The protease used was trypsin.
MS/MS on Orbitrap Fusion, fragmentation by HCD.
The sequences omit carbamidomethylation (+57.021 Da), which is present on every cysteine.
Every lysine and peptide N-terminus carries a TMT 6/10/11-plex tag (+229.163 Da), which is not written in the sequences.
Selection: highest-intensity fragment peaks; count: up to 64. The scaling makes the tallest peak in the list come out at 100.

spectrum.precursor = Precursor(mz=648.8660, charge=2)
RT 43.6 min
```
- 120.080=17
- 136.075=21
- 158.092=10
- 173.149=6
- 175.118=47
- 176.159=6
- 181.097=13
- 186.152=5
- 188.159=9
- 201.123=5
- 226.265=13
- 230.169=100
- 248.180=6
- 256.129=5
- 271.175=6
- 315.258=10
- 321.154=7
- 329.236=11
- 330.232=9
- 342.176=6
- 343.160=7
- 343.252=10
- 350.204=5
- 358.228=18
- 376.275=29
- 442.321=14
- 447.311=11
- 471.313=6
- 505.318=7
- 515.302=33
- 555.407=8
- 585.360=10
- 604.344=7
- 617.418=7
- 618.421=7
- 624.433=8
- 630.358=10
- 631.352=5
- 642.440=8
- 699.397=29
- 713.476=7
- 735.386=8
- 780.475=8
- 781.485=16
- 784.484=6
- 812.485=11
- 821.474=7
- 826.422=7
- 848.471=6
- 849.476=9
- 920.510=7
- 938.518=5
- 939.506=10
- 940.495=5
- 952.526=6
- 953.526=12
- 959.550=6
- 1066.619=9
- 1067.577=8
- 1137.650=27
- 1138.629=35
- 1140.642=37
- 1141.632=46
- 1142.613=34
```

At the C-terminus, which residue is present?
R, that is, arginine.

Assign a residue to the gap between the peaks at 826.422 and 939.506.
Subtraction gives 113.084, which matches the residue mass of leucine or isoleucine (L/I) (113.084).

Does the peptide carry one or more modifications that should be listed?
No, nothing to report.

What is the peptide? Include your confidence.
QINNIFYR, 0.99

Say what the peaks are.
175.118 = y1+ +R, 826.422 = y6+, 939.506 = y7+ +I, 358.228 = b1+ +Q, 471.313 = b2+ +I, 585.360 = b3+ +N, 699.397 = b4+ +N, 812.485 = b5+ +I, 959.550 = b6+ +F, 158.092 = y1-NH3+, 321.154 = y2-NH3+, 330.232 = a1+, 784.484 = a5+, 342.176 = int INN, 120.080 = immonium F, 136.075 = immonium Y, 230.169 = intact tag

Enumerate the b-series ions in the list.
b1, b2, b3, b4, b5 and b6.

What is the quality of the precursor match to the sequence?
The m/z calculates to 648.8667, so the error is -1.1 ppm.